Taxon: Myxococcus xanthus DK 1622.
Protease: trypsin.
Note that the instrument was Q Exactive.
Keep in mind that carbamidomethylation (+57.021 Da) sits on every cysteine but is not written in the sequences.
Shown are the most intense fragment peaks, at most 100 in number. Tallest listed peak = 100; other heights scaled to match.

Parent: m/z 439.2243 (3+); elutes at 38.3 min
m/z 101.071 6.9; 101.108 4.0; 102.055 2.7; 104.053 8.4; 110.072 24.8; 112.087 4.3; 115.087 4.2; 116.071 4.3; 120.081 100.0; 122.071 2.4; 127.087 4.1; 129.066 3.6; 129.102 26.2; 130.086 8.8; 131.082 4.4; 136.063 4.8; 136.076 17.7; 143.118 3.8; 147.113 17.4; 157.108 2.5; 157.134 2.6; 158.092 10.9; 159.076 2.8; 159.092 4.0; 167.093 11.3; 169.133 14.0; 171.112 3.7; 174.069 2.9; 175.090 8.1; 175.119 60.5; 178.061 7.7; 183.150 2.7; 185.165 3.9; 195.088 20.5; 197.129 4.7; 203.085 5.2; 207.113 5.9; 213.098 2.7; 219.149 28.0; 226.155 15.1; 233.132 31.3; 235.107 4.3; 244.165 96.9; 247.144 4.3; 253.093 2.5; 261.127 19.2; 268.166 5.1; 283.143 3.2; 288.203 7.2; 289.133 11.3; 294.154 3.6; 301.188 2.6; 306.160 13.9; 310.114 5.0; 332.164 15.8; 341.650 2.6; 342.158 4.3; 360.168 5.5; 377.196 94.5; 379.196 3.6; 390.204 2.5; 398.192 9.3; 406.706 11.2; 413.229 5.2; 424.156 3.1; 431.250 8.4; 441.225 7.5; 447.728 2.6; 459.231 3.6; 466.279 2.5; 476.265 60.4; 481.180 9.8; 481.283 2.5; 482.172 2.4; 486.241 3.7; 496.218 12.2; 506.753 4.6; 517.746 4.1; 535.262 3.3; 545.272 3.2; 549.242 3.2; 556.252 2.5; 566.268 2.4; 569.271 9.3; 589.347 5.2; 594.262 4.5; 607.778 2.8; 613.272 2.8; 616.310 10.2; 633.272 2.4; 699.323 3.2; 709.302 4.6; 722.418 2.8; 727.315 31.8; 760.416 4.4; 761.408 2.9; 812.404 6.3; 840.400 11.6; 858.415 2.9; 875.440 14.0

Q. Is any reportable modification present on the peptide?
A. None to report.

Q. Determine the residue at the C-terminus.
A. Arginine, i.e. R.

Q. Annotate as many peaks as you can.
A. 104.053 (imm M); 110.072 (imm H); 112.087 (imm R-NH3); 120.081 (imm F); 143.118 (internal-VA-CO); 157.108 (y(1)-H2O); 158.092 (y(1)-NH3); 167.093 (internal-GH-CO); 171.112 (internal-VA); 175.090 (internal-AM-CO); 175.119 (y(1)); 195.088 (internal-GH); 203.085 (internal-AM); 219.149 (a(2)); 247.144 (b(2)); 253.093 (internal-HD); 289.133 (y(2)-NH3); 294.154 (internal-VGH); 306.160 (y(2)); 310.114 (internal-GHD); 360.168 (y(3)-NH3); 377.196 (y(3)); 413.229 (a(4)); 424.156 (internal-HDGN); 441.225 (b(4)); 476.265 (y(4)); 506.753 (y(9) 2+); 535.262 (y(10) 2+); 556.252 (b(5)); 589.347 (y(5)); 613.272 (b(6)); 699.323 (a(7)); 709.302 (b(7)-H2O); 727.315 (b(7)); 760.416 (y(7)); 812.404 (a(8)); 840.400 (b(8)); 858.415 (y(8)-NH3); 875.440 (y(8))

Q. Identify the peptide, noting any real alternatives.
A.
1. FVGHDGNIVAMR (confident)

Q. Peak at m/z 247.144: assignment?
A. The ion b(2) accounts for m/z 247.144: the first 2 residues (FV), charge 1+.

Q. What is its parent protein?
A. Transketolase (tkt, Q1CVV7), residues 639 to 650.